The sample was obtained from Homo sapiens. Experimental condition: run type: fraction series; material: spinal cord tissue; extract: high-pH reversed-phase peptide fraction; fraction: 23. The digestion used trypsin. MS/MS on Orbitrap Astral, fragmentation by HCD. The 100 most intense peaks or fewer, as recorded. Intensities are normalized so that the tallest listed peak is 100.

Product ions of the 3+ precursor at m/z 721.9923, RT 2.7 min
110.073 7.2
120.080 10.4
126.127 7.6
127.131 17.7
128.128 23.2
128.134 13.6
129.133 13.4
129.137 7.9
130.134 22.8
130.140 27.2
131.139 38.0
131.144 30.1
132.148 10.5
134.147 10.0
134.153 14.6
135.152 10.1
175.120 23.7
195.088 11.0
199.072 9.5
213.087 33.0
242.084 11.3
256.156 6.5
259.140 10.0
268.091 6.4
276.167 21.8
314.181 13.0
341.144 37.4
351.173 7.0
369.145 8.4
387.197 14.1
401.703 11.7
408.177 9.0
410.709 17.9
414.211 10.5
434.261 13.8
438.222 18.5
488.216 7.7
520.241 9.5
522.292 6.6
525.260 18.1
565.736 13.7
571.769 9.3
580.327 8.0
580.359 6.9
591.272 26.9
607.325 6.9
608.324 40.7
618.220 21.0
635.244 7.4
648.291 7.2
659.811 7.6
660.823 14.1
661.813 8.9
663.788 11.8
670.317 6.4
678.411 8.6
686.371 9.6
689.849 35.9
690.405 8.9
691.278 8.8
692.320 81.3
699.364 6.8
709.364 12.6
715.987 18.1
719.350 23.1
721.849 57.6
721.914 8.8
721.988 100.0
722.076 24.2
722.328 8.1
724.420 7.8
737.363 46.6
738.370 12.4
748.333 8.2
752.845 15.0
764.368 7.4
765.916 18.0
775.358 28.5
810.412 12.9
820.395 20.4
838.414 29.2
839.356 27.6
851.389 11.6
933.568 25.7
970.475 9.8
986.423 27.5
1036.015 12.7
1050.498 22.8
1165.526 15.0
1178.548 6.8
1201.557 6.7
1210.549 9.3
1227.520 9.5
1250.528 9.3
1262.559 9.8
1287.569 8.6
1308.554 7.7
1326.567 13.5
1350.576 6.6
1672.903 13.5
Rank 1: (tmtpro)-ESSETPDQFM(ox)TADETR (prob. 0.99)
PTMs: a TMTpro tag on the N-terminus and oxidation on M10
Formula: C82[13C]7H139N21[15N]2O37S
Precursor error: -2.2 ppm
Intensity explained: 51%
Cleavages seen: 12 of 15
Protein: CD44 antigen (CD44, P16070)
Protein's organism: Homo sapiens
Precursor neutral mass: 2162.955 Da
Order not fixed by the main ion series: P6-D7, D13-E14
Fragment assignments:
692.32 → y6+
737.36 → b4+
608.32 → b3+
131.14 → reporter ion
341.14 → internal-PDQ
131.14 → reporter ion
838.41 → b5+
775.36 → y7-CH4SO+
839.36 → y7+
986.42 → y8+
130.14 → reporter ion
591.27 → y5+
175.12 → y1+
128.13 → reporter ion
719.35 → b4-H2O+
130.13 → reporter ion
1050.50 → b7+
276.17 → y2+
820.40 → b5-H2O+
715.99 → precursor-H2O+++
127.13 → reporter ion
134.15 → reporter ion
387.20 → y3-H2O+
434.26 → b1+
128.13 → reporter ion
1326.57 → y11+
129.13 → reporter ion
738.37 → b4+ iso1
663.79 → y11++
132.15 → reporter ion
120.08 → immonium F
135.15 → reporter ion
134.15 → reporter ion
259.14 → y2-NH3+
520.24 → y4+
580.33 → a3+
129.14 → reporter ion
488.22 → internal-PDQF
1308.55 → y11-H2O+
126.13 → reporter ion
1178.55 → b8+